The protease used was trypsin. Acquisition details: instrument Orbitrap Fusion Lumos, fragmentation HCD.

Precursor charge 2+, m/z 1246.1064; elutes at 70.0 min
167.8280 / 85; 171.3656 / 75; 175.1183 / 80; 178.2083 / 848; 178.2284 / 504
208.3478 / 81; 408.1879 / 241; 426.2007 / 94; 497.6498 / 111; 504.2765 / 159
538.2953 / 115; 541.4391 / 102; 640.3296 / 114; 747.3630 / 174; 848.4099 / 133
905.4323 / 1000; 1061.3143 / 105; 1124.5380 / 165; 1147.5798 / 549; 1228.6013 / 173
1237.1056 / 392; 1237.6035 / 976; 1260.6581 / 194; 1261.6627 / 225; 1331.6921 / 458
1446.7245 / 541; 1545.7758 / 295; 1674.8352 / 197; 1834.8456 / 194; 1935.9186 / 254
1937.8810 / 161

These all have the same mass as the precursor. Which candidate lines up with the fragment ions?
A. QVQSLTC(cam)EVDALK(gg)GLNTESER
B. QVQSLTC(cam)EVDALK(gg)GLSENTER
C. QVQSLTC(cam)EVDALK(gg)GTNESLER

Candidate C, QVQSLTC(cam)EVDALK(gg)GTNESLER. Matched b and y ions by option: 11 for A, 11 for B and 13 for C.

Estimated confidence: secure
Labelled peaks: 175.1183 y1, 504.2765 y4, 747.3630 y6, 848.4099 y7, 905.4323 y8, 1147.5798 y9, 1260.6581 y10, 1331.6921 y11, 1446.7245 y12, 1545.7758 y13, 1674.8352 y14, 1834.8456 y15, 1935.9186 y16, 426.2007 b4-NH3, 538.2953 b5-H2O, 640.3296 b6-NH3, 1237.1056 p-H2O^2+, 1237.6035 p-NH3^2+, 1261.6627 y10 iso1